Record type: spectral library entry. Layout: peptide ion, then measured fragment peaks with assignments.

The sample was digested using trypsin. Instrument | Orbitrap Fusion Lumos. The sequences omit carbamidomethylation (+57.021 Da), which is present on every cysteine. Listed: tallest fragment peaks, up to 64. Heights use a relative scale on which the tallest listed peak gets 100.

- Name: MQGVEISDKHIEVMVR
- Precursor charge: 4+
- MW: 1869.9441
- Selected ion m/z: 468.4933
149.07; I=14
165.07; I=24
175.12; I=36 [y1]
178.28; I=17
178.28; I=16
215.14; I=25
231.12; I=35
240.13; I=12
243.13; I=13
260.11; I=19 [b2]
274.19; I=26 [y2]
276.10; I=28
283.14; I=13
300.16; I=23
333.12; I=21
357.22; I=12
368.19; I=16
388.20; I=13 [y3-NH3]
404.20; I=22
405.23; I=45 [y3]
411.19; I=28
420.20; I=33
421.22; I=17
432.19; I=51
436.97; I=16
438.21; I=13
442.25; I=36 [y7 2+]
450.24; I=28
453.24; I=24
456.29; I=18
475.25; I=13
504.30; I=64 [y4]
506.29; I=29 [y8 2+]
507.28; I=16
511.25; I=18
520.29; I=27
533.28; I=14
537.28; I=20
549.96; I=19
550.30; I=23
561.31; I=15
568.32; I=25
574.97; I=19
575.25; I=18
592.32; I=100
593.31; I=46
599.35; I=20
600.31; I=76
647.36; I=74
648.86; I=40
649.33; I=14
649.85; I=13
656.86; I=45
663.35; I=40
680.34; I=13
698.42; I=21
720.39; I=17
720.89; I=23
728.39; I=28 [y12 2+]
746.42; I=44 [y6]
748.40; I=13
762.42; I=31
883.48; I=28 [y7]
899.48; I=19
Posterior probability: 99%